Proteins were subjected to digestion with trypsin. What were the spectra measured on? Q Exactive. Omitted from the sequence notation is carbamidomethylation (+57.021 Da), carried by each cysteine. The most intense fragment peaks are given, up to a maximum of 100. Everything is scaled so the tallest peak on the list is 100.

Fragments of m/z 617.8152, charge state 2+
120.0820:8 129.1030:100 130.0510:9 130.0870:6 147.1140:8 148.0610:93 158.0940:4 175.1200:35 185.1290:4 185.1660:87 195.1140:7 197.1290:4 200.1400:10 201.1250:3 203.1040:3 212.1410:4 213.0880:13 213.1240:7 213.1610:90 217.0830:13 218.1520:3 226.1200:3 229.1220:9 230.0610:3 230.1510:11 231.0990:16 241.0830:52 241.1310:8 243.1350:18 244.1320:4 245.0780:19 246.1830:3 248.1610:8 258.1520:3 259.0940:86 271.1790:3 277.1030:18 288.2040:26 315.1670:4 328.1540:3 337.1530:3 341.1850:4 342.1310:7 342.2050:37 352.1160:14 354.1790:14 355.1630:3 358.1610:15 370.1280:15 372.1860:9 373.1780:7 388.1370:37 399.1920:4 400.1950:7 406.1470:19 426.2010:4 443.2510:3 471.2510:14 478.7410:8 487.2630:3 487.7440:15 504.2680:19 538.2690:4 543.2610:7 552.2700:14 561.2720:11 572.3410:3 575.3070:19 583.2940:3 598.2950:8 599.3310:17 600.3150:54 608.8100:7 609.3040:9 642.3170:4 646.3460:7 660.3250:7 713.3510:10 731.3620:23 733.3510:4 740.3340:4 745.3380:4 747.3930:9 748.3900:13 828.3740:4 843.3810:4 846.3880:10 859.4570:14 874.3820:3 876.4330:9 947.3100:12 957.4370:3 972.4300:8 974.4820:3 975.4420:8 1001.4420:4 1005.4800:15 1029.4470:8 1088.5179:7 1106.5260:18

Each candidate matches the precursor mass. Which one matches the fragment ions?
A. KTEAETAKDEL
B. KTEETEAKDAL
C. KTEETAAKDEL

C (KTEETAAKDEL). In terms of matched b and y ions, the counts are 12 for A, 7 for B and 14 for C.

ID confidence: 0.99
Fragment assignments: 212.1410 b2-H2O; 213.1240 b2-NH3; 230.1510 b2; 243.1350 y2-H2O; 315.1670 y6-NH3++; 341.1850 b3-H2O; 358.1610 y3-H2O; 478.7410 b9-H2O++; 487.7440 b9++; 504.2680 y4; 543.2610 b10-H2O++; 552.2700 b10++; 575.3070 y5; 608.8100 precursor-H2O++; 609.3040 precursor-NH3++; 642.3170 b6-H2O; 646.3460 y6; 660.3250 b6; 713.3510 b7-H2O; 731.3620 b7; 747.3930 y7; 859.4570 b8; 876.4330 y8; 974.4820 b9; 1005.4800 y9; 1088.5179 y10-H2O; 1106.5260 y10